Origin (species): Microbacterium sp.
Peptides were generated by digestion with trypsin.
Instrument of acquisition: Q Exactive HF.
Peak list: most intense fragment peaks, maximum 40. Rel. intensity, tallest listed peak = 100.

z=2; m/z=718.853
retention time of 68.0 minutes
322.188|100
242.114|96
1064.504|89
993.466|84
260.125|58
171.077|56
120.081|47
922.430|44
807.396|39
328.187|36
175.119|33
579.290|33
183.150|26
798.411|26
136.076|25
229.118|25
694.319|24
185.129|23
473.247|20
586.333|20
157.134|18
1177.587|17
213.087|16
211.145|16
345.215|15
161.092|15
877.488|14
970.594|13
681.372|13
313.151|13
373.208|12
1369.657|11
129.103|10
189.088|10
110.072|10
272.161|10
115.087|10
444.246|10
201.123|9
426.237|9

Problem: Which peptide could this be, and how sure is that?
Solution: TSALAADLDAADFR
Confidence: 0.99

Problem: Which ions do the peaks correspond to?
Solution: Imm-F = 120.081, int. AL-CO = 157.134, a2+ = 161.092, b2-H2O+ = 171.077, y1+ = 175.119, int. AL = 185.129, b2+ = 189.088, int. DL-CO = 201.123, int. DL = 229.118, b3-H2O+ = 242.114, b3+ = 260.125, int. SAL = 272.161, y2+ = 322.188, a4+ = 345.215, b4+ = 373.208, b5-H2O+ = 426.237, b5+ = 444.246, y5+ = 579.290, y6+ = 694.319, y7+ = 807.396, y8+ = 922.430, y9+ = 993.466, y10+ = 1064.504, y11+ = 1177.587

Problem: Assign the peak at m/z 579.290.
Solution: For m/z 579.290, the assignment is y5+: the last 5 residues (AADFR), charge 1+.

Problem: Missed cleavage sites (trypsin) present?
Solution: No site was missed.

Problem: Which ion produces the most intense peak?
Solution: m/z 322.188: y2+, the last 2 residues (FR), charge 1+.